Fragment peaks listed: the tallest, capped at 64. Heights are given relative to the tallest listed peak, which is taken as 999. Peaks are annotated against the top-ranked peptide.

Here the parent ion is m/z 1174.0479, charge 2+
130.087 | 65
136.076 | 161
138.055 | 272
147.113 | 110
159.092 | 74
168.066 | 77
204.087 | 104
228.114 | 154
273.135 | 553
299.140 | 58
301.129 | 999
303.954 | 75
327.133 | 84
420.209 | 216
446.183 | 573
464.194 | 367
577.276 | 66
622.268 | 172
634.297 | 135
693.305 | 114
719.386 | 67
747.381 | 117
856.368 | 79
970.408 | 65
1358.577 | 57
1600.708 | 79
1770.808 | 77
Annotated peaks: y1 147.113; y4 420.209; y6 622.268; y7 693.305; y8 856.368; y9 970.408; y12 1358.577; y14 1600.708; y16 1770.808; b2 301.129; b3 464.194; b4 577.276; b5 634.297; b6 747.381; y1-NH3 130.087; b3-H2O 446.183; a2 273.135; a6 719.386; int(YY-CO) 299.140; int(YY) 327.133; imm(Y) 136.076; imm(W) 159.092
Best hit: HYYIGIIETTWNYASDSGEK (confident)
Mods: none | Calculated mass: 2346.0804 Da | Precursor mass error: +0.3 ppm | Explained intensity: 86% | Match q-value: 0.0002 | Protein match: Ceruloplasmin (CP, F6PQ46) | Order not shown by the fragments: H1-Y2, I7-E8, T9-W11, S15-D16, S17-E19

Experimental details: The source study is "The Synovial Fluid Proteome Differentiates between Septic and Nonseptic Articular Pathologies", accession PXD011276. Sample: Equus caballus. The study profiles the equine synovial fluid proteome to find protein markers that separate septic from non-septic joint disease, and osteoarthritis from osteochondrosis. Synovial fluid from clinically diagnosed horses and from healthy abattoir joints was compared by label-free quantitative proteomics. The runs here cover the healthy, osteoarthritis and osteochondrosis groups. Sample details: material: synovial fluid; health: osteoarthritis; extract: ProteoMiner low-abundance protein enrichment, on-bead tryptic digest. The digesting enzyme was trypsin. Analysis was carried out on Q Exactive.